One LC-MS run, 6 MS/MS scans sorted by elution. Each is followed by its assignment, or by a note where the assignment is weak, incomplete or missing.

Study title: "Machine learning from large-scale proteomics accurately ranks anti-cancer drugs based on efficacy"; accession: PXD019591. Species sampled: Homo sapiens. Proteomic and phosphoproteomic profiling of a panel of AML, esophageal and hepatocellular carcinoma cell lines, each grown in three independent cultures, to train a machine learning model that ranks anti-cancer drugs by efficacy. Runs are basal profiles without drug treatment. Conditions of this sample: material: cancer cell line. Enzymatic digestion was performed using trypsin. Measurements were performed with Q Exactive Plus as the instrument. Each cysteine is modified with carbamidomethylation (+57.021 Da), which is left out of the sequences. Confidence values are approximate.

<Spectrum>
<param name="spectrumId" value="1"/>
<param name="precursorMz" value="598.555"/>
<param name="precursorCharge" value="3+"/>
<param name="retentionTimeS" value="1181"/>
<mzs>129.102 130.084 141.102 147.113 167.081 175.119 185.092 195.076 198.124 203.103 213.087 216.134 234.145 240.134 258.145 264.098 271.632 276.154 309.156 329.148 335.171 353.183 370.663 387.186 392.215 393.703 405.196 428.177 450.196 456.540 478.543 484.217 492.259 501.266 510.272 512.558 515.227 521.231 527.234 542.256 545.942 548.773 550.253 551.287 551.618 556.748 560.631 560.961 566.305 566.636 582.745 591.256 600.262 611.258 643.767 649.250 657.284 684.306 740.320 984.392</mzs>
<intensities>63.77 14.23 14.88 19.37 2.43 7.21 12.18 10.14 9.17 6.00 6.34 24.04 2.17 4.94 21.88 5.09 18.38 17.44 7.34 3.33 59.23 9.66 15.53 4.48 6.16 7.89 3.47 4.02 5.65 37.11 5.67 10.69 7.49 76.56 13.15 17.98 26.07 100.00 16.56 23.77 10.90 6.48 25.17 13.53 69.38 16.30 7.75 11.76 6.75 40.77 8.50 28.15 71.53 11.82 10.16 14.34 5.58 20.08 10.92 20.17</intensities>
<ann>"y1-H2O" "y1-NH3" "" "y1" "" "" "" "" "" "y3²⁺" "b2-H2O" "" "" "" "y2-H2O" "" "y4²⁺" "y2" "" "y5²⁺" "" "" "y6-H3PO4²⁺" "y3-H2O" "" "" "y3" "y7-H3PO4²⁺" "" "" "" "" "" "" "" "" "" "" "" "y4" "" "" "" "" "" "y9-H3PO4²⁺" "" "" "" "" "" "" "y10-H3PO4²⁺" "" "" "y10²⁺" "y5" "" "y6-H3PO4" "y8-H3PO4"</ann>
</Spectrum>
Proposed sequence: ETS(+79.97)VSKEDT(+79.97)DHEEK
Estimated confidence: uncertain, 55%
Close rivals: ET(+79.97)SVSKEDT(+79.97)DHEEK (uncertain, 45%)
Positional isomers that this scan does not fully resolve.

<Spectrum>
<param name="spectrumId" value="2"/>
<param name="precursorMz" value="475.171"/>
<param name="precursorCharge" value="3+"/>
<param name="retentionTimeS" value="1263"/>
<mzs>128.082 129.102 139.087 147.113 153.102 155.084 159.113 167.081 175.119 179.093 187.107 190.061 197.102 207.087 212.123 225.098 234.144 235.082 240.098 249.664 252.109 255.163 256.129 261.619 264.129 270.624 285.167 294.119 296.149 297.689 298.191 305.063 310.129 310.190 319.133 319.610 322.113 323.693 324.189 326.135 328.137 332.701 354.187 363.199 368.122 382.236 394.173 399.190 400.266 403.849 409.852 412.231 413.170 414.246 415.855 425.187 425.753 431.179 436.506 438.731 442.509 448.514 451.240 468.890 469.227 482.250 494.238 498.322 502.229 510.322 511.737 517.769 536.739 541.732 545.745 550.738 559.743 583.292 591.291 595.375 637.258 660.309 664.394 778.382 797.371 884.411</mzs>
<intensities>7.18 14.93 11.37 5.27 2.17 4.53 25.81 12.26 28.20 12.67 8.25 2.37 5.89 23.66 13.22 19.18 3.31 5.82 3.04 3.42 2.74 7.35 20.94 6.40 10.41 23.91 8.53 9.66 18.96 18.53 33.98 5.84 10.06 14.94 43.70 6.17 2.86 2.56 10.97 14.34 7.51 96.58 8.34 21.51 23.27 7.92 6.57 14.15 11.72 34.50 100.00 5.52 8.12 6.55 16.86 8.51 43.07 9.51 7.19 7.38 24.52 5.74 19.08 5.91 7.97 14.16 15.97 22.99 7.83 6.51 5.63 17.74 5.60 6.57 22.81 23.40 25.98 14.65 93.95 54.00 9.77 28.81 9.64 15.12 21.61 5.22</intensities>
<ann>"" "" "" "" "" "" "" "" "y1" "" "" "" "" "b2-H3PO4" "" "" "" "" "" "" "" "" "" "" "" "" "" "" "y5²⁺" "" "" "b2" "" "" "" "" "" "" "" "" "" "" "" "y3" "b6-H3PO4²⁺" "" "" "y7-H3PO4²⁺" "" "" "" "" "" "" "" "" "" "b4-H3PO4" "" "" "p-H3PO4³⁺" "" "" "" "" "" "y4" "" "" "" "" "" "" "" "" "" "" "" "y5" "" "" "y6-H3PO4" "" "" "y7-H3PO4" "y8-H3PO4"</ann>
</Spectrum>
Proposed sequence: HS(+79.97)HSHS(+79.97)PMSTR
Estimated confidence: favoured, 80%
Close rivals: HSHS(+79.97)HS(+79.97)PMSTR (outside chance, 15%)
Positional isomers that this scan does not fully resolve.

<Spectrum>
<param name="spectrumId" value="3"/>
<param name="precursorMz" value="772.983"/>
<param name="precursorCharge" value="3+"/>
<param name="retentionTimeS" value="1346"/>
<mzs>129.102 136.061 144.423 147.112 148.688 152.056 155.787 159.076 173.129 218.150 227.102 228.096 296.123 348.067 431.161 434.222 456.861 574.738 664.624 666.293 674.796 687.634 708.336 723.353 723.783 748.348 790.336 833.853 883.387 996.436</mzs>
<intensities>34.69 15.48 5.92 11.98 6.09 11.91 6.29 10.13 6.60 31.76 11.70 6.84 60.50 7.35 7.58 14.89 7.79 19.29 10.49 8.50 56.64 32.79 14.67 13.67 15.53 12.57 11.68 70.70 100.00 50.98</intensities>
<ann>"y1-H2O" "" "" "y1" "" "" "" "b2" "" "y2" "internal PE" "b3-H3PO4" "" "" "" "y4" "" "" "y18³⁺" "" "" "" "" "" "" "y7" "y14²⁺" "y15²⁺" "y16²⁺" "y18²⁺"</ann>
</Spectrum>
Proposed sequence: SAS(+79.97)PEVSEGHENQHGQESEAK
Estimated confidence: probable, 85%
Elemental formula: C89H138N29O42P

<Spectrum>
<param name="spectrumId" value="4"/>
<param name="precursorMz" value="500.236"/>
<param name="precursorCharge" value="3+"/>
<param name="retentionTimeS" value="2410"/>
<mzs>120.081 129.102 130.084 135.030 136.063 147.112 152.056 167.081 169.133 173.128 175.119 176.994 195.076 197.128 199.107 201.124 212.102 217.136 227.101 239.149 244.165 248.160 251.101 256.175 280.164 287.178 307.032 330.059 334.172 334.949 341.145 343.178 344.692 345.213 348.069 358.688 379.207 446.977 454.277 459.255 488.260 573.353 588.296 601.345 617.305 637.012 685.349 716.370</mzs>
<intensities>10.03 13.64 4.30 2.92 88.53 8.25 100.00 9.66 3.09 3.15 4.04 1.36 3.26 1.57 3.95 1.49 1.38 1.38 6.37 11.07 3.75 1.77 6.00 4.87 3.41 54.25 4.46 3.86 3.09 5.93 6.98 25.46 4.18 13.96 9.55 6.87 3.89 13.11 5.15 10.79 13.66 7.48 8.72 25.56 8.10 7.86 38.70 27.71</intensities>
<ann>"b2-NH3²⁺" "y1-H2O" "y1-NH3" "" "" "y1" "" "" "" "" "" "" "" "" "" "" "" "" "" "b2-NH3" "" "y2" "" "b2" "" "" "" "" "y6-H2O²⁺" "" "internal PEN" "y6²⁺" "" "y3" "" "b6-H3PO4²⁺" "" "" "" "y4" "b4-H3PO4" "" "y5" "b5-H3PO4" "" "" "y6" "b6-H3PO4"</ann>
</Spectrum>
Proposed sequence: VRYS(+79.97)LDPENPTK
Estimated confidence: secure, 99%
Elemental formula: C62H100N17O24P

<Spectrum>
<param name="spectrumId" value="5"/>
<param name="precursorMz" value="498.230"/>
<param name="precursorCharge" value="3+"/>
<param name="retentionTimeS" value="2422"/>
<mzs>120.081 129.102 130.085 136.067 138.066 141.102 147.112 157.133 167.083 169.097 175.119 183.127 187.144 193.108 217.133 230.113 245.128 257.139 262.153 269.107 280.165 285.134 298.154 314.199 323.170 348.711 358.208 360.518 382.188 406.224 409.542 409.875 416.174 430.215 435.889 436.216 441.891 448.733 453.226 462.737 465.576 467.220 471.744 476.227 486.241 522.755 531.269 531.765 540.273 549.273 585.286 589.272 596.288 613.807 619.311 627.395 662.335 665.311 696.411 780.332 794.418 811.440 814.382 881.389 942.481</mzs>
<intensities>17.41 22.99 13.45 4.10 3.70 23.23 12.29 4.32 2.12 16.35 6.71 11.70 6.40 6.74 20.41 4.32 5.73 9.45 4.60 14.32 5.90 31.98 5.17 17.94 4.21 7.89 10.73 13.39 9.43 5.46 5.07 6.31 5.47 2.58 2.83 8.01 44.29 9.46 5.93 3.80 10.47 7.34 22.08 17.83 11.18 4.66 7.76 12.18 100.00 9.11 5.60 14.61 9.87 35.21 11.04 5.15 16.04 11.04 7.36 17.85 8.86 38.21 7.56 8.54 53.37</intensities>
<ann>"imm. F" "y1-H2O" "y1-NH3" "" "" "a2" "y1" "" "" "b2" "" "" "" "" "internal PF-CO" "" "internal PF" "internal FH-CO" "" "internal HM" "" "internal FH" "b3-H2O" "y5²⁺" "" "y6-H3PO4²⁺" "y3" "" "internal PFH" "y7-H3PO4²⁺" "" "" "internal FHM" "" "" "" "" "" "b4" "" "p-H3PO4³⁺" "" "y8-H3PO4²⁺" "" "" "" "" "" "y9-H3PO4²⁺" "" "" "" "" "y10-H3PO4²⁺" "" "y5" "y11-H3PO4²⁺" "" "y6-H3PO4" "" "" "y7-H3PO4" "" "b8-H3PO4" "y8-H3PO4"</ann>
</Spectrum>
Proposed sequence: APFHMDS(+79.97)LRPNK
Estimated confidence: secure, 99%
Elemental formula: C62H98N19O20PS

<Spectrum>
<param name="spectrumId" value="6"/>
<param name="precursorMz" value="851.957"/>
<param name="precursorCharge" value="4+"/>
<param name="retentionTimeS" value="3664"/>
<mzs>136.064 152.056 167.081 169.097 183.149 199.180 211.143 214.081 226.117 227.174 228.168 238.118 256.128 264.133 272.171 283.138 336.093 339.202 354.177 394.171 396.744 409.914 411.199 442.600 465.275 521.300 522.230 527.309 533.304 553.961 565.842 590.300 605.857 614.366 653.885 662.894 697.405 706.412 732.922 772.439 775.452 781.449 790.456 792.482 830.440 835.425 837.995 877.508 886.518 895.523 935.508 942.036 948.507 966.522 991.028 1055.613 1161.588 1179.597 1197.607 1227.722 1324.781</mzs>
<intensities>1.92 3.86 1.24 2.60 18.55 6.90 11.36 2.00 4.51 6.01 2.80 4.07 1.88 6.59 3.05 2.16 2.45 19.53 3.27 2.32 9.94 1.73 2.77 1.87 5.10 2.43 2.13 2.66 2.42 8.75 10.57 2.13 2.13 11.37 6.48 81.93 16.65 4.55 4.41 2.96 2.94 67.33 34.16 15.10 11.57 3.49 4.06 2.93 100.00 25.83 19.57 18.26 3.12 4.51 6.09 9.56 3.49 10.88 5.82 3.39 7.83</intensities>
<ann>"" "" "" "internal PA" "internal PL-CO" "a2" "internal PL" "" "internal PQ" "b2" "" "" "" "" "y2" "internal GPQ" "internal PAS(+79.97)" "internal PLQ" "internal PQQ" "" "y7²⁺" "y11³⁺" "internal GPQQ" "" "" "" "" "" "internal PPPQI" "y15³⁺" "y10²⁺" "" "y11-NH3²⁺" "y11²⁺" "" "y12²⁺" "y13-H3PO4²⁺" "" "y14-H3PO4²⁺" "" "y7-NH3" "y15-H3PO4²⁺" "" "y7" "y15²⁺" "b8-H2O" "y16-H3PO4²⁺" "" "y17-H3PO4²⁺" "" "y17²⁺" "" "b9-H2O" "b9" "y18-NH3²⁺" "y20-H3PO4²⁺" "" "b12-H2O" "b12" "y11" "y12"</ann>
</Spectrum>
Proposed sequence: ILEGPQQSLSGSPLQPIPAS(+79.97)PPPQIPPGLRPR
Estimated confidence: probable, 90%
Elemental formula: C150H247N42O46P